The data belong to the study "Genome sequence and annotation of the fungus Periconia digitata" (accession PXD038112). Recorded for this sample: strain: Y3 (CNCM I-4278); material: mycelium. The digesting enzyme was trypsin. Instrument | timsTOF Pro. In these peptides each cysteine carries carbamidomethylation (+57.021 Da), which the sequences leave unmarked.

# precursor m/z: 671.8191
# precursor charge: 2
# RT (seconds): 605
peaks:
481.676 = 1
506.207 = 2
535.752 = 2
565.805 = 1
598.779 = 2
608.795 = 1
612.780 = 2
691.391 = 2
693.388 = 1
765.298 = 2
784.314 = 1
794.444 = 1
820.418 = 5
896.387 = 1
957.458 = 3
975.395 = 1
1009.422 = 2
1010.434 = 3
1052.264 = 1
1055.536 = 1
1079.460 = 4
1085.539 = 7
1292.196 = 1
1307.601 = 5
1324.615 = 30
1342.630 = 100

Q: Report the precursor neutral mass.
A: The value is 1341.624 Da, the product of (m/z − 1.00728) and 2.

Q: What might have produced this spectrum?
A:
1. EQQHEMLNSVK | 99%

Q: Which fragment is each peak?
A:
  506.207 b4-NH3
  598.779 b10(2+)
  691.391 y6
  765.298 b6-H2O
  820.418 y7
  896.387 b7
  1010.434 b8
  1079.460 b9-H2O
  1085.539 y9